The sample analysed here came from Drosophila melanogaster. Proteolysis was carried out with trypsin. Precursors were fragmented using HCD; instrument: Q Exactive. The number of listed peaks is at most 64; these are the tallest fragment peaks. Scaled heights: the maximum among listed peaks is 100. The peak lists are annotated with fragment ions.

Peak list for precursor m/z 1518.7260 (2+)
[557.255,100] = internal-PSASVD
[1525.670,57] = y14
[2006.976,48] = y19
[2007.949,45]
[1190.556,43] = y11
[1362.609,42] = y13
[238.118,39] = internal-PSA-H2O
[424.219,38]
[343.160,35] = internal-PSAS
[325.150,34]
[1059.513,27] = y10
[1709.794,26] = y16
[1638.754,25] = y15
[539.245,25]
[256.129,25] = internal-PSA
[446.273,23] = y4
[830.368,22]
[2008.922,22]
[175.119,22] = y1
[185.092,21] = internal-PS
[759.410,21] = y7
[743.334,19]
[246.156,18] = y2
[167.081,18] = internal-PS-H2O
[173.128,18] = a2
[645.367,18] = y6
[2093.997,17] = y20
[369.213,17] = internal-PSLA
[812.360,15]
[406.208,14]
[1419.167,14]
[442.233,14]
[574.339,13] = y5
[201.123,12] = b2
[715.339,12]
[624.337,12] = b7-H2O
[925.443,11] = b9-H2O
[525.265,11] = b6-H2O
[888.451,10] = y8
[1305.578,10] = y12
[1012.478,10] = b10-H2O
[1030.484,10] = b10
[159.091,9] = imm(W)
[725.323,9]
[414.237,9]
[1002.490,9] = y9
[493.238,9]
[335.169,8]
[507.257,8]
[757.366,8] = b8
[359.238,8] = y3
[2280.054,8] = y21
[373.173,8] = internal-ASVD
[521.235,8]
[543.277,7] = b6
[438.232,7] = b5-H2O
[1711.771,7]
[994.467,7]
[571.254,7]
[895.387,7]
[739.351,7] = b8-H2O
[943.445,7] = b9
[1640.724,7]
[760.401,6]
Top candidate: TVPSASVDWSPSLAIYGDMGNENAQSLAR
Posterior probability: 0.99
Molecular formula: C130H202N36O46S | Calculated mass: 3035.4295 Da | Matched intensity: 69% | Bond coverage: 21 of 28 | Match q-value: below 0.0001 | From protein: Purple acid phosphatase (Dmel\CG1637, X2JB52) | Organism: Drosophila melanogaster | Measured neutral mass: 3035.437 Da | Order not fixed by the main ion series: T1-V2, P3-S6, V7-D8, P11-L13